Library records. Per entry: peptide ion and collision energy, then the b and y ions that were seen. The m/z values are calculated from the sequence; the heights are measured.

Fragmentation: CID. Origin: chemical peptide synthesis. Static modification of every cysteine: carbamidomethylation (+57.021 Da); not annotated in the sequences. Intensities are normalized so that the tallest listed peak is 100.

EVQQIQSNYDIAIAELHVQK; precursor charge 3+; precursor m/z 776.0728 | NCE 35
357.18 1 b3
485.24 2 b4
511.30 2 y4
598.32 8 b5
624.38 1 y5
700.38 23 y12²⁺
726.38 2 b6
753.43 2 y6
757.40 10 y13²⁺
800.92 41 y14²⁺
824.46 3 y7
864.95 100 y15²⁺
921.49 45 y16²⁺
937.55 1 y8
976.99 9 b17²⁺
985.52 30 y17²⁺
1008.58 1 y9
1049.55 7 y18²⁺

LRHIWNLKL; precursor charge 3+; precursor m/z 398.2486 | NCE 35
130.60 3 y2²⁺
132.10 23 y1
187.14 4 y3²⁺
204.13 7 b3²⁺
260.20 20 y2
270.19 12 b2
337.21 12 y5²⁺
353.71 63 b5²⁺
373.28 10 y3
407.25 71 b3
410.73 45 b6²⁺
462.28 5 y7²⁺
467.27 64 b7²⁺
487.32 60 y4
520.34 42 b4
531.32 36 b8²⁺
540.33 100 y8²⁺
673.40 39 y5
706.41 7 b5
786.49 2 y6
820.46 10 b6
933.54 17 b7

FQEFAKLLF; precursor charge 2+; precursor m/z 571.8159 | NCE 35
166.09 7 y1
276.13 39 b2
279.17 10 y2
376.19 1 b6²⁺
392.25 4 y3
405.18 21 b3
432.73 7 b7²⁺
434.25 1 y7²⁺
489.28 30 b8²⁺
498.28 12 y8²⁺
520.35 13 y4
552.25 27 b4
591.39 15 y5
623.28 18 b5
738.45 36 y6
751.38 11 b6
864.46 36 b7
867.50 100 y7
977.55 85 b8
995.56 4 y8